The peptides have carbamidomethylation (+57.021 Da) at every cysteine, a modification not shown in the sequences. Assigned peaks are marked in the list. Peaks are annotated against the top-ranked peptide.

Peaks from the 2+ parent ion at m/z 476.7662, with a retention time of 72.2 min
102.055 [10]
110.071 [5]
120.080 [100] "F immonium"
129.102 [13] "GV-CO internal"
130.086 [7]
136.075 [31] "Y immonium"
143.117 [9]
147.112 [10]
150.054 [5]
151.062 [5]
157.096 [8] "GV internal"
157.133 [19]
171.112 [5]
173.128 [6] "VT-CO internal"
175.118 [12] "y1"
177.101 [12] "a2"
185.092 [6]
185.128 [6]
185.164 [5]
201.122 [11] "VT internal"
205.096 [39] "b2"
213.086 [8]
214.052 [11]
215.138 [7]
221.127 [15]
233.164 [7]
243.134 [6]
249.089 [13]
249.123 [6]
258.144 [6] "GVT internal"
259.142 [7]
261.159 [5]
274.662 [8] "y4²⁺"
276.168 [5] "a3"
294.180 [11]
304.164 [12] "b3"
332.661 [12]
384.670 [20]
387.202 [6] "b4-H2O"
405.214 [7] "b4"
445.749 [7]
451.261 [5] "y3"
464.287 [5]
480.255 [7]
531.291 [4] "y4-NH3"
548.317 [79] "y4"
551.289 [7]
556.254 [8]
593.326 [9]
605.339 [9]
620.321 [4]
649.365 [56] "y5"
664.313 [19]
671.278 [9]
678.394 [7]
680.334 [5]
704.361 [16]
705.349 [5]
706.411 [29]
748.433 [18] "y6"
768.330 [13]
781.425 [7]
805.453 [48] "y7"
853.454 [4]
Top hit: FGVTPIYR (very high)
Precursor error: +0.0 ppm; Cleavages seen: 6 of 7; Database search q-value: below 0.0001; Precursor neutral mass: 951.518 Da; Residues whose order the peaks leave open: I6-Y7
Probably co-isolated: HVLLSGAAEAFGTR, charge 3, m/z 476.92; its peaks: y4 480.255, y5 551.289, b7 678.394, y6 680.334

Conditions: enzyme=trypsin. The peptide ions were fragmented by HCD; the mass spectrometer was Orbitrap Exploris 480.